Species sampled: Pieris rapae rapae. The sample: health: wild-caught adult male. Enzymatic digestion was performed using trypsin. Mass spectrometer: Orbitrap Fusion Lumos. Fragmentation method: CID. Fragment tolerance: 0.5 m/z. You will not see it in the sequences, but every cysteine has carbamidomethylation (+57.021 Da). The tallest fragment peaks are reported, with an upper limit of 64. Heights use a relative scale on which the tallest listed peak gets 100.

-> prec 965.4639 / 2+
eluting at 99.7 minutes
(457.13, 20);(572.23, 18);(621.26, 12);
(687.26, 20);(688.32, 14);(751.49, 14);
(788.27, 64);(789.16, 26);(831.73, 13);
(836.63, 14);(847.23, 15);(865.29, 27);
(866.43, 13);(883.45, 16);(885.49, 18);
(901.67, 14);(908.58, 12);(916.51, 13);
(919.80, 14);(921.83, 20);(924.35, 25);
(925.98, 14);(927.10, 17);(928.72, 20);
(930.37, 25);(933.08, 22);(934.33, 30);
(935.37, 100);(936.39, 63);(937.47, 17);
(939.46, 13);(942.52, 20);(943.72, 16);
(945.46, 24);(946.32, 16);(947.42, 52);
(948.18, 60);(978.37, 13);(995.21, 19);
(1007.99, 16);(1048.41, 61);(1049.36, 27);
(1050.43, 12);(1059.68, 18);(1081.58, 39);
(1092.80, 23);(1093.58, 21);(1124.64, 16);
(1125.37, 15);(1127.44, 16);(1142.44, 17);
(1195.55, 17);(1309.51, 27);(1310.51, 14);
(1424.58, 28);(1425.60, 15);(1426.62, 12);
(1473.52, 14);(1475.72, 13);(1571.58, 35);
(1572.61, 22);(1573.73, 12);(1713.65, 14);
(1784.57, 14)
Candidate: SGTIFDNFLFTDDPAAAK 99%
Theoretical neutral mass: 1928.9156 Da
Error: -1.2 ppm
Explained intensity: 47%
From protein: Calreticulin (G8XR25)
Observed mass: 1928.913 Da
Order not fixed by the main ion series: G2-I4, P14-K18
Peak assignments:
(457.13, 20) = y5;(572.23, 18) = y6;(621.26, 12) = b6;
(687.26, 20) = y7;(688.32, 14) = ?;(751.49, 14) = ?;
(788.27, 64) = y8;(789.16, 26) = y8 isotope;(831.73, 13) = ?;
(836.63, 14) = ?;(847.23, 15) = ?;(865.29, 27) = b8-NH3;
(866.43, 13) = b8-NH3 isotope;(883.45, 16) = ?;(885.49, 18) = ?;
(901.67, 14) = ?;(908.58, 12) = ?;(916.51, 13) = ?;
(919.80, 14) = ?;(921.83, 20) = y17(2+);(924.35, 25) = ?;
(925.98, 14) = ?;(927.10, 17) = ?;(928.72, 20) = ?;
(930.37, 25) = ?;(933.08, 22) = ?;(934.33, 30) = ?;
(935.37, 100) = y9;(936.39, 63) = y9 isotope;(937.47, 17) = ?;
(939.46, 13) = ?;(942.52, 20) = ?;(943.72, 16) = ?;
(945.46, 24) = ?;(946.32, 16) = ?;(947.42, 52) = ?;
(948.18, 60) = ?;(978.37, 13) = b9-NH3;(995.21, 19) = ?;
(1007.99, 16) = ?;(1048.41, 61) = y10;(1049.36, 27) = y10 isotope;
(1050.43, 12) = ?;(1059.68, 18) = ?;(1081.58, 39) = ?;
(1092.80, 23) = ?;(1093.58, 21) = ?;(1124.64, 16) = ?;
(1125.37, 15) = b10-NH3;(1127.44, 16) = ?;(1142.44, 17) = b10;
(1195.55, 17) = y11;(1309.51, 27) = y12;(1310.51, 14) = y12 isotope;
(1424.58, 28) = y13;(1425.60, 15) = y13 isotope;(1426.62, 12) = ?;
(1473.52, 14) = b13;(1475.72, 13) = ?;(1571.58, 35) = y14;
(1572.61, 22) = y14 isotope;(1573.73, 12) = ?;(1713.65, 14) = ?;
(1784.57, 14) = ?